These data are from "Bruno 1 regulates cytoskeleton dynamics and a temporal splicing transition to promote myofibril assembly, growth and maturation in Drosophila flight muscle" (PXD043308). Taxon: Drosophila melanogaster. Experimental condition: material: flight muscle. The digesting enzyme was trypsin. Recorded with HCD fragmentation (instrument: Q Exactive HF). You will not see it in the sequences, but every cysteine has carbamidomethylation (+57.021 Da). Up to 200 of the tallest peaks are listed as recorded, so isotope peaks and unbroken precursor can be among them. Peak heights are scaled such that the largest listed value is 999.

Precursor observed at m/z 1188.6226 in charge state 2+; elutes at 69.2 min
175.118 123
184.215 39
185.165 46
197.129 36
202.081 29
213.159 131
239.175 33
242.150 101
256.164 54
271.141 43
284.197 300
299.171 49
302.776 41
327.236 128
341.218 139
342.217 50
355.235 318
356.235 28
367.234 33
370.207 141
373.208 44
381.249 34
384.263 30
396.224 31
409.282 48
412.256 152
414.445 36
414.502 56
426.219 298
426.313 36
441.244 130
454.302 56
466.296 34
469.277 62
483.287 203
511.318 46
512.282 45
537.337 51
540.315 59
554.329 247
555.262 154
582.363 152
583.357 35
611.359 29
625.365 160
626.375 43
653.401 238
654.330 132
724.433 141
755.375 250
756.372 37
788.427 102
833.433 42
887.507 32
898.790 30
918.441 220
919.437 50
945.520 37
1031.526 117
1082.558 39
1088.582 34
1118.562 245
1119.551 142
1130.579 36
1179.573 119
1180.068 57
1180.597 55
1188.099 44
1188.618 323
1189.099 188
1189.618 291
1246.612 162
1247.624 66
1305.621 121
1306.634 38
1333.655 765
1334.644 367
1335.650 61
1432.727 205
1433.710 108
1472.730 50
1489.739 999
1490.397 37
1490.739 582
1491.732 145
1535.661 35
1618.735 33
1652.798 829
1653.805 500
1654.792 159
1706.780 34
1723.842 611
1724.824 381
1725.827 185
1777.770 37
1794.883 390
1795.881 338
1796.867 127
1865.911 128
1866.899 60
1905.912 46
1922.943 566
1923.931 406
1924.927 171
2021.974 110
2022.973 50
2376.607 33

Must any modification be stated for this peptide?
No modification to report.

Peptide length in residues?
24 residues.

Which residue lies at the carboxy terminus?
Arginine, i.e. R.

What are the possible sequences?
VLAAVGAAAYGVSQSLYTVEGGHR
Match confidence: confident, 99%

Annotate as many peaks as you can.
175.118 y1+; 426.219 y4+; 555.262 y5+; 654.330 y6+; 755.375 y7+; 918.441 y8+; 1031.526 y9+; 1118.562 y10+; 1246.612 y11+; 1333.655 y12+; 1432.727 y13+; 1489.739 y14+; 1652.798 y15+; 1723.842 y16+; 1794.883 y17+; 1865.911 y18+; 1922.943 y19+; 2021.974 y20+; 1082.558 y22++; 213.159 b2+; 284.197 b3+; 355.235 b4+; 454.302 b5+; 511.318 b6+; 582.363 b7+; 653.401 b8+; 724.433 b9+; 887.507 b10+; 1472.730 y14-NH3+; 1706.780 y16-NH3+; 1905.912 y19-NH3+; 1130.579 y23-NH3++; 185.165 a2+; 327.236 a4+; 1188.618 prec++; 242.150 int(AAV); 256.164 int(LAA); 271.141 int(GAAA); 299.171 int(AAVG); 356.235 b4+ isotope; 756.372 y7+ isotope; 919.437 y8+ isotope; 1247.624 y11+ isotope; 1490.739 y14+ isotope; 1491.732 y14+ 2nd isotope; 1653.805 y15+ isotope; 1795.881 y17+ isotope; 1866.899 y18+ isotope; 1923.931 y19+ isotope; 1924.927 y19+ 2nd isotope; 2022.973 y20+ isotope

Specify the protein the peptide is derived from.
Prohibitin (Phb2, A8DYI6), residues 27 to 50.

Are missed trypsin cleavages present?
It has none.

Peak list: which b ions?
b2, b3, b4, b5, b6, b7, b8, b9 and b10.